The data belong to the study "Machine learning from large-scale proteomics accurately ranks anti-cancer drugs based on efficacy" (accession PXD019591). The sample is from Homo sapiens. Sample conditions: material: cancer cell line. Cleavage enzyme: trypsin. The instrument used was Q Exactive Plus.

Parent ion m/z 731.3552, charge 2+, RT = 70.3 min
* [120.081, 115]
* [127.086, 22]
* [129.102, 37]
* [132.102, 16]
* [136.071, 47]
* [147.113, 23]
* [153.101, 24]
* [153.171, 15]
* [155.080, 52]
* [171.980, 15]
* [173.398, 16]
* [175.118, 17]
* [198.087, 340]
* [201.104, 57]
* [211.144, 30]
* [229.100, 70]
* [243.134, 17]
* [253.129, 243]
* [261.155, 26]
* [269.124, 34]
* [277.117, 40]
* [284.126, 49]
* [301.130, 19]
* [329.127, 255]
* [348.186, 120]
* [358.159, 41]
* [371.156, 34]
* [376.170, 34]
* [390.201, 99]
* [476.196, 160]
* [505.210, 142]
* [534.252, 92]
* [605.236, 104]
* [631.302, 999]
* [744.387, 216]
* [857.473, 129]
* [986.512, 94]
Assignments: y1 +K at 147.11; y2 +N at 261.16; y3 +S at 348.19; y5 +GE at 534.25; y6 +P at 631.30; y7 +L at 744.39; y8 +L at 857.47; y9 +E at 986.51; b2 +(+43.01)-GP at 198.09; b3 +M at 329.13; b4 +F at 476.20; b5 +E at 605.24; y1-18 at 129.10; a3 at 301.13; internal-PG-28 at 127.09; internal-PG at 155.08; internal-PM-28 at 201.10; internal-LP at 211.14; internal-PM at 229.10; internal-EL at 243.13; internal-FE at 277.12; internal-PGES at 371.16; internal-PMF at 376.17; internal-FEL at 390.20; internal-PMFE at 505.21; Imm-F at 120.08
Peptide: (+43.01)-GPMFELLPGESNK (prob. 90%)
Chemical formula: C64H100N16O21S | Share of listed intensity explained: 87% | Backbone bonds with an ion: 10 of 12 | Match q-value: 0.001 | Protein: Serglycin (SRGN, P10124) | Protein positions: 54-66 | Precursor neutral mass: 1460.696 Da | Residues whose order the peaks leave open: G1-P2, G9-E10